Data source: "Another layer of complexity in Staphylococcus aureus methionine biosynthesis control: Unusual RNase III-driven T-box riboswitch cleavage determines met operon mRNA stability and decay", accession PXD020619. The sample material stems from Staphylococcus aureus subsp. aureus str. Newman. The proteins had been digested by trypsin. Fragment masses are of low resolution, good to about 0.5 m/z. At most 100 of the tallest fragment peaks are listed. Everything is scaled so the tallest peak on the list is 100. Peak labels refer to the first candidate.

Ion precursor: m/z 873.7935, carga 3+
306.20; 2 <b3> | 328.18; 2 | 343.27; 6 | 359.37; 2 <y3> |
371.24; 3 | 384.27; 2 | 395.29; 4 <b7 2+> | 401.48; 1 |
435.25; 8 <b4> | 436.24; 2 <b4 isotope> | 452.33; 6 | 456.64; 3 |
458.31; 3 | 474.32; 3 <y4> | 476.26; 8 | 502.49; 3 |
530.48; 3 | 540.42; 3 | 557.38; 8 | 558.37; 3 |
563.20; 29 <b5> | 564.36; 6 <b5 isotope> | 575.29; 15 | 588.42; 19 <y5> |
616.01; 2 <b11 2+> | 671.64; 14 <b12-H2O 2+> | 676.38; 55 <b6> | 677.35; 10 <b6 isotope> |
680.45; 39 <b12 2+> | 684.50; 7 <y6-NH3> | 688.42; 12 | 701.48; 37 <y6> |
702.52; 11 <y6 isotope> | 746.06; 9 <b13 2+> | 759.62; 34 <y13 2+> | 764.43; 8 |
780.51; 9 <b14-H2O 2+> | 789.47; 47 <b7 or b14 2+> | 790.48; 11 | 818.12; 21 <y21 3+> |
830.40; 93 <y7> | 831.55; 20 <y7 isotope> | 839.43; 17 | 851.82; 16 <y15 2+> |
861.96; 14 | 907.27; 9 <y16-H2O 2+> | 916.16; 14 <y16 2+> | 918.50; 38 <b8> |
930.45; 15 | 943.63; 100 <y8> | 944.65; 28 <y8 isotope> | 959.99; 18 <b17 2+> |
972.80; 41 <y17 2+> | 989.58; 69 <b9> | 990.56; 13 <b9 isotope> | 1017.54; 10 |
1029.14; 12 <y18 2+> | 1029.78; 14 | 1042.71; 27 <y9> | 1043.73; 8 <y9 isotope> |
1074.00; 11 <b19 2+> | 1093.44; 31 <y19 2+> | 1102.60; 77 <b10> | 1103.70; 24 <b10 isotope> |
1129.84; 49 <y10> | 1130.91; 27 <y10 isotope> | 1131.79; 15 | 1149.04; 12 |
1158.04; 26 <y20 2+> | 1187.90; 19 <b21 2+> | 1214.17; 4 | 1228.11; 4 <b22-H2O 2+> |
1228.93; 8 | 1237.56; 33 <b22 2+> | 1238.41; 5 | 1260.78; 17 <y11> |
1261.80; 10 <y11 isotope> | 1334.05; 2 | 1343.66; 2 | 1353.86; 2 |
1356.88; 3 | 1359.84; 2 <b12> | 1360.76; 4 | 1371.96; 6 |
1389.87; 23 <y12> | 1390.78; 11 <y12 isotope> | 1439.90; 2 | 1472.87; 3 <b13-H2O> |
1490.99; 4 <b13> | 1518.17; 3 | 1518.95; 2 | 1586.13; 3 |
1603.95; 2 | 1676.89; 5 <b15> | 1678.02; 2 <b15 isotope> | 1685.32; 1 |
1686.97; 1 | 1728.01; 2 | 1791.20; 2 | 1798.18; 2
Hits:
1) AN[Ammonia-loss]HEQIIEAIKEMSVLELNDLVK (leaning, 65%)
2) ANHEQ[Ammonia-loss]IIEAIKEMSVLELNDLVK (doubtful, 5%)
The fragments leave the site open.